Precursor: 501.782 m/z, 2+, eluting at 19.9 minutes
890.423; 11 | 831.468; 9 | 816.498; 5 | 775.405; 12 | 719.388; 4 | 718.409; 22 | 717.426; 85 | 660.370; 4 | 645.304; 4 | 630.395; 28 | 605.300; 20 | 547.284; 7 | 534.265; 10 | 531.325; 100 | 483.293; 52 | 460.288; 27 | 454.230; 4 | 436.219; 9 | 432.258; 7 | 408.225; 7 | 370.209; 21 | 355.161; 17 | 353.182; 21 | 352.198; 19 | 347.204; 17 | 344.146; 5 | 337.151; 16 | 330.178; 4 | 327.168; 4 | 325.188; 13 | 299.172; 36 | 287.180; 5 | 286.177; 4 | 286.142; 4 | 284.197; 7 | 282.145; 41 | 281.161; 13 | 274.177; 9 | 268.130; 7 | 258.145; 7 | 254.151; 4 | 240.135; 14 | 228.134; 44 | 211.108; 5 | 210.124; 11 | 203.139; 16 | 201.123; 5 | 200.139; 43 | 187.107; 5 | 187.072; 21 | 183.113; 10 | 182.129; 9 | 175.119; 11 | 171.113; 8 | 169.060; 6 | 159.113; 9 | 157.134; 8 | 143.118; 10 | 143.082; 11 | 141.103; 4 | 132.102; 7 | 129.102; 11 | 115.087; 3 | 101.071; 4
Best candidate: EGVSVAITAR
Posterior probability: 99%
Theoretical neutral mass: 1001.5506 Da; Share of listed intensity explained: 36%; Bonds covered: 7 of 9; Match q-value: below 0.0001; Source protein: 3-oxoacyl-(Acyl-carrier-protein) reductase (Celly_0716, F0RBT3); Measured neutral mass: 1001.549 Da
Interpreted peaks:
890.423; 11 (none) | 831.468; 9 (none) | 816.498; 5 (y8) | 775.405; 12 (none) | 719.388; 4 (none) | 718.409; 22 (none) | 717.426; 85 (y7) | 660.370; 4 (none) | 645.304; 4 (none) | 630.395; 28 (y6) | 605.300; 20 (none) | 547.284; 7 (none) | 534.265; 10 (none) | 531.325; 100 (y5) | 483.293; 52 (none) | 460.288; 27 (y4) | 454.230; 4 (b5-18) | 436.219; 9 (none) | 432.258; 7 (none) | 408.225; 7 (none) | 370.209; 21 (none) | 355.161; 17 (b4-18) | 353.182; 21 (none) | 352.198; 19 (none) | 347.204; 17 (y3) | 344.146; 5 (none) | 337.151; 16 (none) | 330.178; 4 (y3-17) | 327.168; 4 (none) | 325.188; 13 (none) | 299.172; 36 (none) | 287.180; 5 (none) | 286.177; 4 (int(VSV)) | 286.142; 4 (b3) | 284.197; 7 (int(VAI)) | 282.145; 41 (none) | 281.161; 13 (none) | 274.177; 9 (none) | 268.130; 7 (b3-18) | 258.145; 7 (a3) | 254.151; 4 (none) | 240.135; 14 (none) | 228.134; 44 (none) | 211.108; 5 (none) | 210.124; 11 (none) | 203.139; 16 (none) | 201.123; 5 (none) | 200.139; 43 (none) | 187.107; 5 (none) | 187.072; 21 (b2) | 183.113; 10 (none) | 182.129; 9 (none) | 175.119; 11 (y1) | 171.113; 8 (none) | 169.060; 6 (b2-18) | 159.113; 9 (none) | 157.134; 8 (none) | 143.118; 10 (none) | 143.082; 11 (none) | 141.103; 4 (none) | 132.102; 7 (none) | 129.102; 11 (none) | 115.087; 3 (none) | 101.071; 4 (none)
Probable second peptide in the scan: IDDIDGISR, 2+, precursor 502.26. Ions: b3 344.146, y4 432.258, y5 547.284, y6 660.370, y8 890.423

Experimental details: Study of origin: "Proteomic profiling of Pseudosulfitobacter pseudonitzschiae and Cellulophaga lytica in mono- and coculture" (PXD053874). Species listed for the study: Cellulophaga lytica and Pseudosulfitobacter pseudonitzschiae. Sample conditions: material: cells from agar colonies; medium: RMAR agar (1.2% agar). Protein cleavage by trypsin. Fragment spectra were generated by HCD and measured on Orbitrap Exploris 480.